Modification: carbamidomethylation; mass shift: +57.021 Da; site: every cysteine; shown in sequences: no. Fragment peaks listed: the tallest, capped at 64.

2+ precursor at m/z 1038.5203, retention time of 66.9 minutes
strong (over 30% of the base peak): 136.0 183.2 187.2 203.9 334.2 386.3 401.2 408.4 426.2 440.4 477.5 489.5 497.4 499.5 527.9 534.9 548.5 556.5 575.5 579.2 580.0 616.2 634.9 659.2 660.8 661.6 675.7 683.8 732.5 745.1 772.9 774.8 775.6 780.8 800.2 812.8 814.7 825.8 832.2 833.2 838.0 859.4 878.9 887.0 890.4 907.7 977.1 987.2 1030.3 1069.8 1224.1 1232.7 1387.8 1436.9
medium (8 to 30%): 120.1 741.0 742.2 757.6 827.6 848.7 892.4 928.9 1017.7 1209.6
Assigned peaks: Y immonium 136.0, y2 203.9, b3 426.2, y5 489.5, y17^2 907.7, y10 1017.7, y12 1232.7
Peptide: FDYAYALSKDEGVQTALGK
Match probability: 0.90
Not ruled out: none
Chemical formula: C94H142N22O31
Calculated monoisotopic mass: 2075.0211 Da
Error: +2.4 ppm
Matched intensity: 12%
Bonds covered: 6 of 18
Species: Methylorubrum extorquens
Residues whose order the peaks leave open: F1-D2, A4-L7, S8-K9, D10-Q14, T15-L17, G18-K19

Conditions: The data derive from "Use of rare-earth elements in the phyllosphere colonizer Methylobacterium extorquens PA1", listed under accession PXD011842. Species: Methylorubrum extorquens PA1. Conditions of this sample: strain: PA1; material: bacterial cells. Digestion enzyme: trypsin. Instrument = Orbitrap Fusion; fragmentation = HCD. Fragment masses are of low resolution, good to about 0.5 m/z.